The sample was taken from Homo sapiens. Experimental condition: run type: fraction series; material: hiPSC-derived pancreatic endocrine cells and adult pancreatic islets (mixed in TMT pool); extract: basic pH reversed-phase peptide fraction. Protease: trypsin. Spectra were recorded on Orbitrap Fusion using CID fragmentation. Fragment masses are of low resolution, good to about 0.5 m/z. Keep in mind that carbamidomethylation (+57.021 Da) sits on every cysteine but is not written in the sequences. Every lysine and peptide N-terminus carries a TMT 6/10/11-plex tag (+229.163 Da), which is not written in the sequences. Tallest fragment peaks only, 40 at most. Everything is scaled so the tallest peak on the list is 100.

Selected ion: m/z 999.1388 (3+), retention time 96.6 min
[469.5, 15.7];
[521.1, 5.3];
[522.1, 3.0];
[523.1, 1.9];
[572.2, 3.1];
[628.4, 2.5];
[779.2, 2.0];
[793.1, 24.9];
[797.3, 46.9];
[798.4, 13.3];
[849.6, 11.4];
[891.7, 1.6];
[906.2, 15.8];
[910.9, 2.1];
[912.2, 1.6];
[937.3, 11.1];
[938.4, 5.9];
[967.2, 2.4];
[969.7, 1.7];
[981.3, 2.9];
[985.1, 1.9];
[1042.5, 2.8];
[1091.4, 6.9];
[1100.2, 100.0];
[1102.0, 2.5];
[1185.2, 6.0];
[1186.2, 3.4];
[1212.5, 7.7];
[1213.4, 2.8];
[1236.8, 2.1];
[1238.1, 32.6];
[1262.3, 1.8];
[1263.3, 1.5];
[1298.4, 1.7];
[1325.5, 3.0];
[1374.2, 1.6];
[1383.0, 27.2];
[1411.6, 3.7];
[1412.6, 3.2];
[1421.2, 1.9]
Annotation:
469.5,b6++
572.2,y5
628.4,b3
793.1,b12++
797.3,y7
798.4,y7 iso1
849.6,b13++
906.2,b14++
937.3,b6
938.4,b6 iso1
981.3,y9-H2O
1042.5,b16++
1100.2,b17++
1212.5,b19++
1383.0,b22++
1411.6,y12
1412.6,y12 iso1
Suggested sequence: NRQPPDSGPMCDLLWSDPQPQN[Deamidated]GR
Certainty: very likely
Calculated mass: 2994.3915 Da | Mass error: +1.0 ppm | Bond coverage: 9 of 23 | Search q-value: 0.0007 | Protein match: Serine/threonine-protein phosphatase 5 (PPP5C, P53041) | Neutral mass: 2994.395 Da